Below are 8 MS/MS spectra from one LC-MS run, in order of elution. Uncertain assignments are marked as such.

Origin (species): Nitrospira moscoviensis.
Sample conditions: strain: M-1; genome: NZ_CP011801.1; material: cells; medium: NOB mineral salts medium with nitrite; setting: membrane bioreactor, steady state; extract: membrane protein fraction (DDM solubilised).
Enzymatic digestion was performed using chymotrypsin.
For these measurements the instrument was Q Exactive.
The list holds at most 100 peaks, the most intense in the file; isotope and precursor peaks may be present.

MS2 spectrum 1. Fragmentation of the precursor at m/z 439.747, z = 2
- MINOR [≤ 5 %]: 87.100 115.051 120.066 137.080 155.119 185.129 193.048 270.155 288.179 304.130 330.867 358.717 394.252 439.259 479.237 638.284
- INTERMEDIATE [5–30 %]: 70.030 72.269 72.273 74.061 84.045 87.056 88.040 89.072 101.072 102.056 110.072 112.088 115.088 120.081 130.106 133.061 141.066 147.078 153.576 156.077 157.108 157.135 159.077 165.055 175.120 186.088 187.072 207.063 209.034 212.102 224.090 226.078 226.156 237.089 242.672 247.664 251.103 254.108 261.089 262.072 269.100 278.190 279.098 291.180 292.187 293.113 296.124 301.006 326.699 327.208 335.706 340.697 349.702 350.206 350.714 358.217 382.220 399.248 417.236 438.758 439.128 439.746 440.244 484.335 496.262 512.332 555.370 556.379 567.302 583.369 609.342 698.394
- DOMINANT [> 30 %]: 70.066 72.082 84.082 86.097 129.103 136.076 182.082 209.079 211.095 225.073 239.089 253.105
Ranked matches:
#1 RGGKLANY: 0.60
Explained peaks: [(84.082, "immonium K-17"), (86.097, "immonium L/I"), (87.056, "immonium N"), (87.100, "immonium L/I isotope"), (112.088, "immonium R-17"), (136.076, "immonium Y"), (137.080, "immonium Y isotope"), (182.082, "y1"), (247.664, "b5-18^2+"), (279.098, "y2-17"), (292.187, "b6^2+"), (296.124, "y2"), (340.697, "b7-17^2+"), (382.220, "b4-17"), (399.248, "b4"), (439.746, "precursor^2+"), (440.244, "precursor^2+ isotope"), (484.335, "a5"), (512.332, "b5"), (555.370, "a6"), (556.379, "a6 isotope"), (583.369, "b6")]

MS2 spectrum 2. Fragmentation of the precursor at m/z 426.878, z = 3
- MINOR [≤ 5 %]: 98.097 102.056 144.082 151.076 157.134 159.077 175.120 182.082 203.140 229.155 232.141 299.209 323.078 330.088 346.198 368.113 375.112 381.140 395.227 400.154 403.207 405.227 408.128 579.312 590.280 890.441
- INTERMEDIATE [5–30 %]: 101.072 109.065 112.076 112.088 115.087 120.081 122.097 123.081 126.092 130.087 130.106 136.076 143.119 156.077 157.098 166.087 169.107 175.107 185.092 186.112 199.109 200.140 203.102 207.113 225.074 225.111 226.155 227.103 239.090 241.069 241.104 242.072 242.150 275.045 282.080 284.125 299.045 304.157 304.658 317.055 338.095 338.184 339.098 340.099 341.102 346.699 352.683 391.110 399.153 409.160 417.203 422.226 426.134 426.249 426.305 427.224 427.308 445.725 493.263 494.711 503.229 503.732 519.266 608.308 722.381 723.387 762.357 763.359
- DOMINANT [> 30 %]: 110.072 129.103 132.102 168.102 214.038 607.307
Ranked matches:
#1 RAGHANPEGDAAL: 0.99
PTMs: none
Bond coverage: 8 of 12
Taxon: Nitrospira moscoviensis
Cleavage: one end was not made by the enzyme
Explained peaks: [(102.056, "immonium E"), (110.072, "immonium H"), (112.088, "immonium R-17"), (132.102, "y1"), (203.102, "b4-17^2+"), (203.140, "y2"), (304.157, "b6^2+"), (304.658, "b6^2+ isotope"), (352.683, "b7^2+"), (417.203, "b8^2+"), (422.226, "b4"), (493.263, "b5"), (494.711, "b10-17^2+"), (503.229, "b10^2+"), (503.732, "b10^2+ isotope"), (579.312, "a6"), (590.280, "b6-17"), (607.307, "b6"), (608.308, "b6 isotope")]

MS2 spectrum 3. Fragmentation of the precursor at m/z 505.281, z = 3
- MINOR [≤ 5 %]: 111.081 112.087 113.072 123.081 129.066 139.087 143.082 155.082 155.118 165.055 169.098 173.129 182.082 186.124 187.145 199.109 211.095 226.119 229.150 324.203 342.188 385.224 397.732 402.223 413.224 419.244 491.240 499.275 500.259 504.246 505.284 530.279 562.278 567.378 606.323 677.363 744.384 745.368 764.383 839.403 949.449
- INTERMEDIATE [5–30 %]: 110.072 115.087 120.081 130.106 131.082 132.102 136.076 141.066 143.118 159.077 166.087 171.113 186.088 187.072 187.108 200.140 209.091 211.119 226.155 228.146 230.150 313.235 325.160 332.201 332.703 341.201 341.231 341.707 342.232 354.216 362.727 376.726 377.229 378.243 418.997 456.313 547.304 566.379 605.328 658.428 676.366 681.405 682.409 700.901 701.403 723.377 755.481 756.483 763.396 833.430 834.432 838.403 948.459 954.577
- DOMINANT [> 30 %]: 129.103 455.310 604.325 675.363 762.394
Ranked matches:
#1 ARIPKDASAGQRML: 0.99
PTMs: none
Bond coverage: 10 of 13
Taxon: Nitrospira moscoviensis
Cleavage: one end was not made by the enzyme
Explained peaks: [(112.087, "immonium R-17"), (129.066, "internal AG"), (131.082, "internal AS-28"), (132.102, "y1"), (141.066, "internal AS-18"), (159.077, "internal AS"), (186.088, "internal GQ"), (187.072, "internal DA"), (211.119, "b2-17"), (226.155, "internal PK"), (228.146, "b2"), (229.150, "b2 isotope"), (313.235, "a3"), (324.203, "b3-17"), (332.201, "b6-18^2+"), (332.703, "b6-18^2+ isotope"), (341.231, "b3"), (342.188, "internal GQR"), (342.232, "b3 isotope"), (376.726, "b7^2+"), (377.229, "b7^2+ isotope"), (402.223, "y3-17"), (413.224, "internal AGQR"), (419.244, "y3"), (499.275, "precursor-18^3+"), (505.284, "precursor^3+"), (530.279, "y4-17"), (547.304, "y4"), (566.379, "b5"), (567.378, "b5 isotope"), (604.325, "y5"), (605.328, "y5 isotope"), (675.363, "y6"), (676.366, "y6 isotope"), (681.405, "b6"), (682.409, "b6 isotope"), (744.384, "y7-18"), (745.368, "y7-17"), (762.394, "y7"), (763.396, "y7 isotope"), (833.430, "y8"), (834.432, "y8 isotope"), (948.459, "y9")]

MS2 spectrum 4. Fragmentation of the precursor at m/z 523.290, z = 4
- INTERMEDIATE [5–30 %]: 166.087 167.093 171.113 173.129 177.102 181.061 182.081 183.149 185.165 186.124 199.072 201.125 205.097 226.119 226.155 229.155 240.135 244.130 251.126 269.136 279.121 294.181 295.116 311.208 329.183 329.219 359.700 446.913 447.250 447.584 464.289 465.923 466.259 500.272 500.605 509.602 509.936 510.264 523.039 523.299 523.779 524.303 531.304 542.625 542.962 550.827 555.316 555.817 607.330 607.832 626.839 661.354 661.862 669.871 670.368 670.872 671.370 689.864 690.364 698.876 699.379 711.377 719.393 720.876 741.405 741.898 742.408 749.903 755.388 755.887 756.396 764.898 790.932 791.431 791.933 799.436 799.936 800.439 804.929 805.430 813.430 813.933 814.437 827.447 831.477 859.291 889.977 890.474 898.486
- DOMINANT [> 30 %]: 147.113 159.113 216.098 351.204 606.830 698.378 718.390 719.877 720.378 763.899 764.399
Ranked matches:
#1 RRTSVERLAGPDGMVIGFK via the M+1 peak: 0.90
PTMs: none
Bond coverage: 7 of 18
Taxon: Nitrospira moscoviensis
Explained peaks: [(147.113, "y1"), (226.119, "internal AGP"), (294.181, "y2"), (351.204, "y3"), (446.913, "b12^3+"), (447.250, "b12^3+ isotope"), (447.584, "b12^3+ 2nd isotope"), (464.289, "y4"), (465.923, "b13^3+"), (466.259, "b13^3+ isotope"), (509.602, "b14^3+"), (509.936, "b14^3+ isotope"), (523.039, "precursor^4+"), (542.625, "b15^3+"), (542.962, "b15^3+ isotope"), (555.316, "b10-17^2+"), (555.817, "b10-17^2+ isotope"), (661.354, "b12-17^2+"), (669.871, "b12^2+"), (670.368, "b12^2+ isotope"), (670.872, "b12^2+ 2nd isotope"), (671.370, "b12^2+ 3rd isotope"), (689.864, "b13-17^2+"), (690.364, "b13-17^2+ isotope"), (698.378, "b13^2+"), (698.876, "b13^2+ isotope"), (699.379, "b13^2+ 2nd isotope"), (755.388, "b14-17^2+"), (755.887, "b14-17^2+ isotope"), (763.899, "b14^2+"), (764.399, "b14^2+ isotope"), (764.898, "b14^2+ 2nd isotope"), (804.929, "b15-17^2+"), (805.430, "b15-17^2+ isotope"), (813.430, "b15^2+"), (813.933, "b15^2+ isotope"), (814.437, "b15^2+ 2nd isotope"), (889.977, "b17-17^2+"), (890.474, "b17-17^2+ isotope"), (898.486, "b17^2+")]

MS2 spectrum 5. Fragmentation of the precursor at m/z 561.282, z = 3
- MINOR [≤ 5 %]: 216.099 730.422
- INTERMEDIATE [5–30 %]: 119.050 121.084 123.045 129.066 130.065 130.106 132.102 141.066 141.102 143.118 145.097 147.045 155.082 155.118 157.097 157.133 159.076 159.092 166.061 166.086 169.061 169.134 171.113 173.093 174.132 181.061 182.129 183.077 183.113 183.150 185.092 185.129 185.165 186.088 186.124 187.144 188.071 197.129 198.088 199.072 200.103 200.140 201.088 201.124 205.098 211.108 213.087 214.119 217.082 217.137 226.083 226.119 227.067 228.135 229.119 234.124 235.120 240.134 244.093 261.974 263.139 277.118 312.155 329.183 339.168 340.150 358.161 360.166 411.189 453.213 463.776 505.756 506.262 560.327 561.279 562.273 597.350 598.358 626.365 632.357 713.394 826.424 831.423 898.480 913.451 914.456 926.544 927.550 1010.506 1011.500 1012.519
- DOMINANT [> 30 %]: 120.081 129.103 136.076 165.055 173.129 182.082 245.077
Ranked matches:
#1 SLQVQDPSGGDFRKF via the M+1 peak: 0.75
#2 SLQVQ(deam)DPSGGDFRKF: 0.10
Taxon: Nitrospira moscoviensis
Explained peaks (first sequence): [(120.081, "immonium F"), (121.084, "immonium F isotope"), (166.086, "y1"), (173.129, "a2"), (174.132, "a2 isotope"), (183.113, "b2-18"), (201.124, "b2"), (312.155, "b3-17"), (329.183, "b3"), (505.756, "y9^2+"), (506.262, "y9^2+ isotope"), (597.350, "y4"), (598.358, "y4 isotope"), (826.424, "y7"), (913.451, "y8"), (914.456, "y8 isotope"), (1010.506, "y9")]

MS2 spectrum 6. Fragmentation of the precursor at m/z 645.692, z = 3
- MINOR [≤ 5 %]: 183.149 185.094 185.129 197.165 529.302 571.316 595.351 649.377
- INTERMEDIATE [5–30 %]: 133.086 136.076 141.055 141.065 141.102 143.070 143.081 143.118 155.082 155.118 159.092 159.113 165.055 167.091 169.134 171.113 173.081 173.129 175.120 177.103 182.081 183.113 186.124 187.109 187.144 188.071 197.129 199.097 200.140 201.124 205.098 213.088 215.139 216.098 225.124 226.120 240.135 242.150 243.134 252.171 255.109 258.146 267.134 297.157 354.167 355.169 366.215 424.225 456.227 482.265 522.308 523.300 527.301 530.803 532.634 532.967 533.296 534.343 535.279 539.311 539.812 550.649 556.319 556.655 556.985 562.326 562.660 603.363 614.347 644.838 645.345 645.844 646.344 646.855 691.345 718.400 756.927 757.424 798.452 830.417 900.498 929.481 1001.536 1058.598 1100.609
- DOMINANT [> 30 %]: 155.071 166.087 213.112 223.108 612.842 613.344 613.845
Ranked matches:
#1 (fo)-LTEKITGLREKTNTVGF: 0.40
Explained peaks: [(166.087, "y1"), (167.091, "y1 isotope"), (205.098, "y2-18"), (215.139, "a2"), (223.108, "y2"), (225.124, "b2-18"), (243.134, "b2"), (354.167, "b3-18"), (355.169, "b3-18 isotope"), (482.265, "b4-18"), (595.351, "b5-18"), (649.377, "b11^2+"), (718.400, "y13^2+"), (756.927, "b13^2+"), (757.424, "b13^2+ isotope"), (798.452, "b14-18^2+")]

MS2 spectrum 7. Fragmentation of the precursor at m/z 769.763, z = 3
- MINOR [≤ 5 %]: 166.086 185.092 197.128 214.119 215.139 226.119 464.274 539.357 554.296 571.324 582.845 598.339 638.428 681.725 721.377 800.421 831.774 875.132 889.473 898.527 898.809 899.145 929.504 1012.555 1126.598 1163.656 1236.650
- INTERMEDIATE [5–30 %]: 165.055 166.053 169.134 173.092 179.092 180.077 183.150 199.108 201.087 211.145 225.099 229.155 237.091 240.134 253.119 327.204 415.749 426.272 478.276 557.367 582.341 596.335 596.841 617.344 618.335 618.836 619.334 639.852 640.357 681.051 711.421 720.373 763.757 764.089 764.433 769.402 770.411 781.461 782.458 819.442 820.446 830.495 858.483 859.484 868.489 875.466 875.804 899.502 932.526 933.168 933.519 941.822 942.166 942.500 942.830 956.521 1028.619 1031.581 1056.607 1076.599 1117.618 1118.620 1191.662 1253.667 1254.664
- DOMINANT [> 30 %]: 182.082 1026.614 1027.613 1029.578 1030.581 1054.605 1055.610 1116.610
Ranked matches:
#1 GVGVERIFPVHSPIVTRVDVM: 0.99
PTMs: none
Bond coverage: 11 of 20
Taxon: Nitrospira moscoviensis
Cleavage: one end was not made by the enzyme
Explained peaks: [(169.134, "internal PV-28"), (183.150, "internal PI-28"), (185.092, "internal SP"), (197.128, "internal PV"), (211.145, "internal PI"), (214.119, "b3"), (225.099, "internal HS"), (478.276, "b9^2+"), (596.335, "b11^2+"), (596.841, "b11^2+ isotope"), (598.339, "b6"), (618.335, "y11-18^2+"), (618.836, "y11-18^2+ isotope"), (619.334, "y11-18^2+ 2nd isotope"), (639.852, "b12^2+"), (640.357, "b12^2+ isotope"), (711.421, "b7"), (720.373, "y6"), (721.377, "y6 isotope"), (763.757, "precursor-18^3+"), (764.089, "precursor-17^3+"), (819.442, "y7"), (820.446, "y7 isotope"), (830.495, "a8"), (858.483, "b8"), (859.484, "b8 isotope"), (932.526, "y8"), (1012.555, "y9-17"), (1026.614, "a10"), (1027.613, "a10 isotope"), (1028.619, "a10 2nd isotope"), (1029.578, "y9"), (1030.581, "y9 isotope"), (1031.581, "y9 2nd isotope"), (1054.605, "b10"), (1055.610, "b10 isotope"), (1056.607, "b10 2nd isotope"), (1116.610, "y10"), (1117.618, "y10 isotope"), (1118.620, "y10 2nd isotope"), (1191.662, "b11"), (1236.650, "y11-17"), (1253.667, "y11"), (1254.664, "y11 isotope")]

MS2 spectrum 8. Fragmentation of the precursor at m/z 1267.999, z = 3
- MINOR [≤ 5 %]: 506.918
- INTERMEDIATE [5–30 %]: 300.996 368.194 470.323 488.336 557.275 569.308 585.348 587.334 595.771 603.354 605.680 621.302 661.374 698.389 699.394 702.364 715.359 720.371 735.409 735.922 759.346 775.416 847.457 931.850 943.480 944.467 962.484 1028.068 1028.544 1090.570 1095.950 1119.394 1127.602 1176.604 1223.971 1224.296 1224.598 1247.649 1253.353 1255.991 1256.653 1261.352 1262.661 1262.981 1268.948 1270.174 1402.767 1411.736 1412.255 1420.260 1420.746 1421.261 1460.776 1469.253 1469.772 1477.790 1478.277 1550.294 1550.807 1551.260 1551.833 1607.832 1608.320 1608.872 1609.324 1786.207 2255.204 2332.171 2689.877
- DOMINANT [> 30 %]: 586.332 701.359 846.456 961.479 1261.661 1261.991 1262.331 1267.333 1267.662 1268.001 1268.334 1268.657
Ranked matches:
#1 RVKSDDLERKLETARQESAAAAKAVDDANKQMAAL via the M+2 peak: 0.90
PTMs: none
Bond coverage: 8 of 34
Taxon: Nitrospira moscoviensis
Explained peaks: [(569.308, "b5-17"), (586.332, "b5"), (587.334, "b5 isotope"), (661.374, "y6"), (701.359, "b6"), (702.364, "b6 isotope"), (735.409, "b12^2+"), (775.416, "y7"), (846.456, "y8"), (847.457, "y8 isotope"), (943.480, "b8"), (961.479, "y9"), (962.484, "y9 isotope"), (1261.661, "precursor-17^3+"), (1261.991, "precursor-17^3+ isotope"), (1262.331, "precursor-17^3+ 2nd isotope"), (1262.661, "precursor-17^3+ 3rd isotope"), (1267.333, "precursor^3+"), (1267.662, "precursor^3+ isotope"), (1268.001, "precursor^3+ 2nd isotope"), (1268.334, "precursor^3+ 3rd isotope"), (1411.736, "b26-17^2+"), (1420.260, "b26^2+"), (1469.253, "b27-17^2+"), (1607.832, "y30^2+")]